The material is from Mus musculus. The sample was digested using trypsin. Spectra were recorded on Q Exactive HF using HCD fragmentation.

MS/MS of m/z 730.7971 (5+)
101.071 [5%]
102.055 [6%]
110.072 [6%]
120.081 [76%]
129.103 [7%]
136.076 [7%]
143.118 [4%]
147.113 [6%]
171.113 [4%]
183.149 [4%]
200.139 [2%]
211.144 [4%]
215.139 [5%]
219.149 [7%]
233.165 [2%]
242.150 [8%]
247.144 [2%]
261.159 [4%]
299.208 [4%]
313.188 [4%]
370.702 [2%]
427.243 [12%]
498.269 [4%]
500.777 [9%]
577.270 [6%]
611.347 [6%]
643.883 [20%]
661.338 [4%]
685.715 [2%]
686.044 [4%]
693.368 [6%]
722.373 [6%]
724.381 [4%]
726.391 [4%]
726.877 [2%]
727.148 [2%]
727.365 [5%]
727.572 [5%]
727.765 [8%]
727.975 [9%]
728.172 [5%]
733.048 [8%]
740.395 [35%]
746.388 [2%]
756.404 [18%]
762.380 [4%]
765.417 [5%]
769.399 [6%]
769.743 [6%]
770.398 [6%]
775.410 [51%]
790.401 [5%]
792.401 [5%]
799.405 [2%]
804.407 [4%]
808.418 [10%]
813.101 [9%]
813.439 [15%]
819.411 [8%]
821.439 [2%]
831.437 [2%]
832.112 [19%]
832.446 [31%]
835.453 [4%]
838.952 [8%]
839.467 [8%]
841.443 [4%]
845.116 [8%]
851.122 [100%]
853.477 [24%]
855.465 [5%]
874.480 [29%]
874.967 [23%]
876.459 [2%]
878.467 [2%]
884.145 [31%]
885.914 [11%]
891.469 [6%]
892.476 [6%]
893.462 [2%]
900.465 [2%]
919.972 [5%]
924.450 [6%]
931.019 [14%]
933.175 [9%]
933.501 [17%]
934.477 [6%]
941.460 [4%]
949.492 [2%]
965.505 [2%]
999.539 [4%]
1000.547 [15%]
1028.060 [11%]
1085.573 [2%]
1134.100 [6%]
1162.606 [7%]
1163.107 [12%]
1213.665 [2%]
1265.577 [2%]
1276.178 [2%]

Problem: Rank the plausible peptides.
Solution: {"IQAAGGIELFVGGIGPDGHIAFNEPGSSLVSRTRVK": 0.99}

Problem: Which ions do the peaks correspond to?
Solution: 851.122 -> y(25)+++, 120.081 -> immonium F, 775.410 -> y(22)+++, 740.395 -> b(8), 832.446 -> y(24)+++ M+1, 884.145 -> y(26)+++, 874.480 -> y(16)++, 853.477 -> b(9), 643.883 -> y(12)++, 832.112 -> y(24)+++, 756.404 -> y(21)+++, 813.439 -> y(23)+++ M+1, 1000.547 -> b(10), 931.019 -> y(17)++, 1163.107 -> y(22)++ M+1, 1028.060 -> y(19)++, 813.101 -> y(23)+++, 933.175 -> y(27)+++, 242.150 -> b(2), 838.952 -> y(15)++, 219.149 -> internal FV-CO, 1162.606 -> y(22)++, 129.103 -> y(1)-H2O, 102.055 -> immonium E, 110.072 -> immonium H, 147.113 -> y(1), 1134.100 -> y(21)++, 611.347 -> b(7), 101.071 -> immonium Q, 765.417 -> y(14)++, 143.118 -> internal GI-CO, 999.539 -> y(18)++, 498.269 -> b(6), 261.159 -> internal LF, 171.113 -> internal GI, 686.044 -> y(19)+++ M+1, 313.188 -> b(3), 685.715 -> y(19)+++, 233.165 -> internal LF-CO, 1276.178 -> y(25)++, 1085.573 -> y(20)++, 247.144 -> internal FV, 1213.665 -> b(13)

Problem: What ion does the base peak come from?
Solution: The peak at m/z 851.122 is assigned to y(25)+++, which represents the last 25 residues (GGIGPDGHIAFNEPGSSLVSRTRVK), charge 3+.

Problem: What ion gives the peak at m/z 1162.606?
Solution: m/z 1162.606 is y(22)++: the last 22 residues (GPDGHIAFNEPGSSLVSRTRVK), charge 2+.

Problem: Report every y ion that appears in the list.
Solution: y1, y12, y14, y15, y16, y17, y18, y19, y20, y21, y22, y23, y24, y25, y26 and y27.